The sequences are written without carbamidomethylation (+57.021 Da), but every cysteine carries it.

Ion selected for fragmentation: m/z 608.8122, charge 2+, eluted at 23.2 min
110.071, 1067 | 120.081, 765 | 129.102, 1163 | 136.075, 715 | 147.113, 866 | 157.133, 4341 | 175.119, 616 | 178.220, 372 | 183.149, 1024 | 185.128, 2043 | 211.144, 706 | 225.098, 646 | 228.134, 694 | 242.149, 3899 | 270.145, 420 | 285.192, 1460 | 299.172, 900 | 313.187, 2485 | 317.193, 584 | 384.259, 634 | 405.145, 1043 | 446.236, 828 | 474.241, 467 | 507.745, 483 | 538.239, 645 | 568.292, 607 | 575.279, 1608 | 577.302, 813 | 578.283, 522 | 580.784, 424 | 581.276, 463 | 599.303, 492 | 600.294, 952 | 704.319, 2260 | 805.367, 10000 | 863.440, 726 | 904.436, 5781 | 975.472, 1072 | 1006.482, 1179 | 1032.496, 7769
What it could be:
1. ALGAVTEEEAAR 99%
Modifications: none | Formula: C50H85N15O20 | Error: +0.3 ppm | Intensity explained: 74% | Bonds covered: 9 of 11 | Peptide ends: one end was not made by the enzyme | Residues the ladder does not order: A1-L2
Ions assigned:
110.071, 1067 <unassigned> | 120.081, 765 <unassigned> | 129.102, 1163 <unassigned> | 136.075, 715 <unassigned> | 147.113, 866 <unassigned> | 157.133, 4341 <a2> | 175.119, 616 <y1> | 178.220, 372 <unassigned> | 183.149, 1024 <unassigned> | 185.128, 2043 <b2> | 211.144, 706 <unassigned> | 225.098, 646 <unassigned> | 228.134, 694 <int(GAV)> | 242.149, 3899 <b3> | 270.145, 420 <unassigned> | 285.192, 1460 <a4> | 299.172, 900 <unassigned> | 313.187, 2485 <b4> | 317.193, 584 <y3> | 384.259, 634 <unassigned> | 405.145, 1043 <unassigned> | 446.236, 828 <y4> | 474.241, 467 <unassigned> | 507.745, 483 <y10-H2O 2+> | 538.239, 645 <unassigned> | 568.292, 607 <unassigned> | 575.279, 1608 <y5> | 577.302, 813 <unassigned> | 578.283, 522 <unassigned> | 580.784, 424 <unassigned> | 581.276, 463 <unassigned> | 599.303, 492 <unassigned> | 600.294, 952 <parent-NH3 2+> | 704.319, 2260 <y6> | 805.367, 10000 <y7> | 863.440, 726 <unassigned> | 904.436, 5781 <y8> | 975.472, 1072 <y9> | 1006.482, 1179 <unassigned> | 1032.496, 7769 <y10>

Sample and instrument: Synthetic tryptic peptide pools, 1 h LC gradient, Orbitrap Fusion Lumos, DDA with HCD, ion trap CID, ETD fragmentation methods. The sample: run type: standard; material: synthetic tryptic peptide pool. Fragmentation by HCD. The sample consists of synthetic peptides.